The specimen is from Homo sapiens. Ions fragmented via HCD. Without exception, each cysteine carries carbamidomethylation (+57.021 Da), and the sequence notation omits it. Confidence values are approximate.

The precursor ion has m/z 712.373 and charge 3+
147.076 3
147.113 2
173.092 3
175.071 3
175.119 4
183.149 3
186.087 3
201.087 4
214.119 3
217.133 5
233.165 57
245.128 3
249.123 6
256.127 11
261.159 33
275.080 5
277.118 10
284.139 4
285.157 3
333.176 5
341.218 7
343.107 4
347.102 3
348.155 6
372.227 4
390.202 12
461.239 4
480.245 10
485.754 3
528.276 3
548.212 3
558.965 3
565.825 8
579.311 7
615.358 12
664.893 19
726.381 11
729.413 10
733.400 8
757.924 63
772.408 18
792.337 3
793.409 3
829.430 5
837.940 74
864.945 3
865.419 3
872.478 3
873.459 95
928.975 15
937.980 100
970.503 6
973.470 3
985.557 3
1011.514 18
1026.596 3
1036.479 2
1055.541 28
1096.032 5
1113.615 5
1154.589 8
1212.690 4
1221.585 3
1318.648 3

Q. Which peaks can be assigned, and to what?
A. int(EA-28) = 173.092 | y_1 = 175.119 | int(EA) = 201.087 | a_2 = 233.165 | int(FE-28) = 249.123 | b_2 = 261.159 | int(FE) = 277.118 | int(VQI) = 341.218 | int(CGE) = 347.102 | int(FEA) = 348.155 | b_3 = 390.202 | b_4 = 461.239 | y_9^2+ = 565.825 | y_10^2+ = 615.358 | y_11^2+ = 664.893 | y_12^2+ = 729.413 | y_6 = 733.400 | y_13^2+ = 757.924 | y_14-17^2+ = 829.430 | y_14^2+ = 837.940 | y_15-17^2+ = 864.945 | y_7-17 = 872.478 | y_15^2+ = 873.459 | y_16-18^2+ = 928.975 | y_16^2+ = 937.980 | y_8-17 = 985.557 | y_17^2+ = 1011.514 | y_9-17 = 1113.615 | y_10-17 = 1212.690

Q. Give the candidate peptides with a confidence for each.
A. LFEACGEVVQIRPIFSNR
Reliability: 0.99